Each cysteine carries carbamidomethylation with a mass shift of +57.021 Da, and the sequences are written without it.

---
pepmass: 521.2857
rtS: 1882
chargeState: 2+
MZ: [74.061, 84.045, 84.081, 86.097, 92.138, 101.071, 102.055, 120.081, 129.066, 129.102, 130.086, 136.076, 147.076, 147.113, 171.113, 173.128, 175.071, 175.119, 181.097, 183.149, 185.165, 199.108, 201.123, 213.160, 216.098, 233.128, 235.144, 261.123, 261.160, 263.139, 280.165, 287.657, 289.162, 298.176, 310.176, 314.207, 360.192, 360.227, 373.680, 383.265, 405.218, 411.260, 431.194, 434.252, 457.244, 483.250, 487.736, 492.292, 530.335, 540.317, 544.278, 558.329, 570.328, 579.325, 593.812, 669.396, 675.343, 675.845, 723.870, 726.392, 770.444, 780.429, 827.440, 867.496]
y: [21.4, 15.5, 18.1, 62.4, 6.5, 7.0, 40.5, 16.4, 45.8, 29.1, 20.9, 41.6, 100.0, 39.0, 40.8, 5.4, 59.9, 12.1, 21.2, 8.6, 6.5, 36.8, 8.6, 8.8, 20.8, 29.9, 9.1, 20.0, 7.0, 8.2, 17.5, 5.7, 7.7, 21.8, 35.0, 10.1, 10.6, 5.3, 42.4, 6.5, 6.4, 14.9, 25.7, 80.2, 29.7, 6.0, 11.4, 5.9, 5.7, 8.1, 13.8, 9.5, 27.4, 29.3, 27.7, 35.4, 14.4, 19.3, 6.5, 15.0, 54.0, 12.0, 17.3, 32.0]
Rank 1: SSPTVLFYK (99%)
Modified residues: none; Molecular formula: C50H76N10O14; Mass error: +2.5 ppm; Bonds covered: 7 of 8; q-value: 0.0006; Protein: Thioredoxin reductase (Cthe_1946, A3DGT5); Location: 75-83; Species: Acetivibrio thermocellus; Order taken from the database: none
Marked peaks: 74.061 [immonium T], 84.081 [immonium K-NH3], 86.097 [immonium L/I], 120.081 [immonium F], 129.102 [y1-H2O+], 130.086 [y1-NH3+], 136.076 [immonium Y], 147.076 [a2+], 147.113 [y1+], 171.113 [int PT-CO], 173.128 [int TV-CO], 175.071 [b2+], 181.097 [int PT-H2O], 185.165 [int VL-CO], 199.108 [int PT], 201.123 [int TV], 213.160 [int VL], 261.160 [int LF], 280.165 [int PTV-H2O], 298.176 [int PTV], 310.176 [y2+], 314.207 [int TVL], 360.227 [int VLF], 411.260 [int PTVL], 434.252 [y7++], 457.244 [y3+], 558.329 [int PTVLF], 570.328 [y4+], 669.396 [y5+], 770.444 [y6+], 867.496 [y7+]

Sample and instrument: Sample conditions: organism: SEM1b microbial consortium (Ruminiclostridium thermocellum, Coprothermobacter proteolyticus, Methanothermobacter thermautotrophicus and others); material: cells from culture; medium: spruce cellulose medium; time: 23 h. Digested with trypsin. Mass spectrometer Q Exactive, fragmentation HCD.